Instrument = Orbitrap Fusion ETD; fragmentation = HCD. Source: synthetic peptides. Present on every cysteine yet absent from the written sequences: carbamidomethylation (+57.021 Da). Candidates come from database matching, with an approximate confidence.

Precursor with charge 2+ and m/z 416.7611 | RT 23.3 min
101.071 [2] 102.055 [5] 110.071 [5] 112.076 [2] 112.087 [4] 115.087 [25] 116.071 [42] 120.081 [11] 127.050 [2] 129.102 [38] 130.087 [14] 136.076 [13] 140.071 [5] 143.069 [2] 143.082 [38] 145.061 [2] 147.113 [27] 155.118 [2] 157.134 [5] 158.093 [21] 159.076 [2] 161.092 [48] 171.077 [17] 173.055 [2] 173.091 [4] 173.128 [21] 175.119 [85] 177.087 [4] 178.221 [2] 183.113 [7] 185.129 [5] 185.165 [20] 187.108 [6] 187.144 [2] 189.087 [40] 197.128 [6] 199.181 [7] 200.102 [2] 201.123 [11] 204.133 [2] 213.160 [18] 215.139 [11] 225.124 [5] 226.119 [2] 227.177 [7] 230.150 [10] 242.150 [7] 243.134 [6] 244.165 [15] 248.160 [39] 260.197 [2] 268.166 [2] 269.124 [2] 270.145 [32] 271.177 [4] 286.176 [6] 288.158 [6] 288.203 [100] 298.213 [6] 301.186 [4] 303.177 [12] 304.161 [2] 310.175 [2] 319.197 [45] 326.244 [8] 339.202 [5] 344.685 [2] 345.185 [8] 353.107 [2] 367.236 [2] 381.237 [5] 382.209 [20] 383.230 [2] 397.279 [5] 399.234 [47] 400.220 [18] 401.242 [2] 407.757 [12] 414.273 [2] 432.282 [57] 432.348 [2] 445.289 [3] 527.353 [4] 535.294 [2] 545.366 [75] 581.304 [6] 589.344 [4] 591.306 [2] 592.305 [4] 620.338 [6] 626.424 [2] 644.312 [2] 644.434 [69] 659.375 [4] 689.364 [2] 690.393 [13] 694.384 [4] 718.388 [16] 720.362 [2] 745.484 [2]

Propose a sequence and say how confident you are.
STVIIATK
Match probability: 0.99

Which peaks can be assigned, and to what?
y5	545.37
y6	644.43
y4	432.28
a2	161.09
y3	319.20
b2	189.09
y2	248.16
y1-18	129.10
b3-18	270.15
y1	147.11
b2-18	171.08
y1-17	130.09
p-18^2	407.76
y2-18	230.15
int. VII	326.24
int. IAT	286.18
int. IIA	298.21
b3	288.16
int. VIIA	397.28
y3-18	301.19
y5-18	527.35
y4-18	414.27
y7	745.48
y6-18	626.42
int. IAT-18	268.17
b4	401.24
b4-18	383.23